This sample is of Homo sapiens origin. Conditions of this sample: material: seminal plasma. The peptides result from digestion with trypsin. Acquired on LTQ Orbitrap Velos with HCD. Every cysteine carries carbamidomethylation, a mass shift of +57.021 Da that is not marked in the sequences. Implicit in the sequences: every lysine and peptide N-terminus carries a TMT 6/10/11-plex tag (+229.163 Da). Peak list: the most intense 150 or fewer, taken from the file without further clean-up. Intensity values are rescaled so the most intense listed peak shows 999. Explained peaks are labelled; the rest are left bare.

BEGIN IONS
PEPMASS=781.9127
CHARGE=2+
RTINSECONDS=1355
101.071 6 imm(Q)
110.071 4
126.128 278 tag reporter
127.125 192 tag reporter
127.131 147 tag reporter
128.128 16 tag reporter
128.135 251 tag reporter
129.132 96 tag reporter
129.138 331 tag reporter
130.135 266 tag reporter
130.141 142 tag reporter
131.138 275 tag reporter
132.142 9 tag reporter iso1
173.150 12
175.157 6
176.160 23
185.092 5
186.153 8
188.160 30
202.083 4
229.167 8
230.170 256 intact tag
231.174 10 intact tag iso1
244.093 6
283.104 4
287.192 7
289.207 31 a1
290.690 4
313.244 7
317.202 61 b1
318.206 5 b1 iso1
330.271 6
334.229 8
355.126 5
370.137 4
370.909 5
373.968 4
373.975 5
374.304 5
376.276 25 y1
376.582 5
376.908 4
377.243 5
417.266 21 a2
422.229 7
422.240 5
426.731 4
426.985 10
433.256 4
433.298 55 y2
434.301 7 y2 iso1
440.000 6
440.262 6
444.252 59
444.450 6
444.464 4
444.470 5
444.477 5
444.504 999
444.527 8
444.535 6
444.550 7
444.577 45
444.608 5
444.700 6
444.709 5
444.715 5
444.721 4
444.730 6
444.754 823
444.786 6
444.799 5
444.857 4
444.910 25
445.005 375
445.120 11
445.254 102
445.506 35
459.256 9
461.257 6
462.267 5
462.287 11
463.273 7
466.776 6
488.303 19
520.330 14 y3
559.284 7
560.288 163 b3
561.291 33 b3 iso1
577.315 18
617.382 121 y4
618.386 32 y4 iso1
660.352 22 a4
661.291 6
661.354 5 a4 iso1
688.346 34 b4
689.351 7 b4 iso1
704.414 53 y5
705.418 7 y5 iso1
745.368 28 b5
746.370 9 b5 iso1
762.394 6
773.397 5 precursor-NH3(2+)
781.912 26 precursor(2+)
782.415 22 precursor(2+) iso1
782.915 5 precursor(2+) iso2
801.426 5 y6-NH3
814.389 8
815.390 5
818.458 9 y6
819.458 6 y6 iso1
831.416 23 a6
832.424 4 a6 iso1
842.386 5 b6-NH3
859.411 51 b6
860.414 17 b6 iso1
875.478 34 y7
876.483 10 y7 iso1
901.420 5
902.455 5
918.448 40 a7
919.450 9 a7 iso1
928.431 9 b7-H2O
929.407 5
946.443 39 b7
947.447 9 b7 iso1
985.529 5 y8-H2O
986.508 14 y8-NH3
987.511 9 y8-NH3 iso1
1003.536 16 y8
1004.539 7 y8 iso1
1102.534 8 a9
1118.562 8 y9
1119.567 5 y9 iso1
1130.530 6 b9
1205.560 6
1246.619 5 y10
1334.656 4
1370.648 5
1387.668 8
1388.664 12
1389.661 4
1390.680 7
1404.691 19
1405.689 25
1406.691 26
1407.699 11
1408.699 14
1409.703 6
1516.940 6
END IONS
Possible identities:
1. SQDQGNSPSGK (confidence 0.99)
Elemental formula: C58[13C]8H109N17[15N]2O24; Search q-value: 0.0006; Observed mass: 1561.811 Da; Peptide ends: one end was not made by the enzyme; Order not shown by the fragments: none